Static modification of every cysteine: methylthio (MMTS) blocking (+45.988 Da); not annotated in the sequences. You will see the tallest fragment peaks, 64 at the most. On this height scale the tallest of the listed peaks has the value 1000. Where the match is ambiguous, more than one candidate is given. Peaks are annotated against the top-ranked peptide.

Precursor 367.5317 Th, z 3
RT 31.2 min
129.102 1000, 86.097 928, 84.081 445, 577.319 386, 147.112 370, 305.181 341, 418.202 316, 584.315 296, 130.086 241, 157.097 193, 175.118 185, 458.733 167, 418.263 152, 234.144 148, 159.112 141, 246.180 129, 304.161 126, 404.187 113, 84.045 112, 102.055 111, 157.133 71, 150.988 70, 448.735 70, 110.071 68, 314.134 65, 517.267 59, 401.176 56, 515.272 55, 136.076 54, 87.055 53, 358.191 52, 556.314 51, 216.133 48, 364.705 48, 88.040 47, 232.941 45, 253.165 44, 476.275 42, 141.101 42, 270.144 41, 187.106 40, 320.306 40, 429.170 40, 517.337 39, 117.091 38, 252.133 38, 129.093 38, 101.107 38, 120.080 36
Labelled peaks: 84.045: imm E-H2O, 86.097: imm L/I, 87.055: imm N, 102.055: imm E, 157.133: a(2), 175.118: y(1), 304.161: y(2), 401.176: y(3)-NH3, 418.202: y(3), 458.733: y(7)++, 515.272: y(8)++, 517.267: y(4), 556.314: a(5), 584.315: b(5)
Candidates, best first:
1. ALRENVNER (99%)
Modifications: none; Theoretical neutral mass: 1099.5734 Da; Bond coverage: 6 of 8; Species: Saccharomyces cerevisiae; Neutral mass: 1099.573 Da

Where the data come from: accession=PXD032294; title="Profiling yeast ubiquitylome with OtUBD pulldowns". The sample was obtained from Saccharomyces cerevisiae. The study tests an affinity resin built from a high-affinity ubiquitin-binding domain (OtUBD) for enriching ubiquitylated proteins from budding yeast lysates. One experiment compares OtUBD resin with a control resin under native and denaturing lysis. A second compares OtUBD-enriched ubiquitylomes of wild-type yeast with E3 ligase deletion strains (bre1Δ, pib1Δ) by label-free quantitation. Conditions of this sample: material: whole cell lysate, affinity pulldown eluate; medium: YPD; time: mid-exponential phase. The peptides come from proteins digested with trypsin. The mass spectrometer used for acquisition was Q Exactive.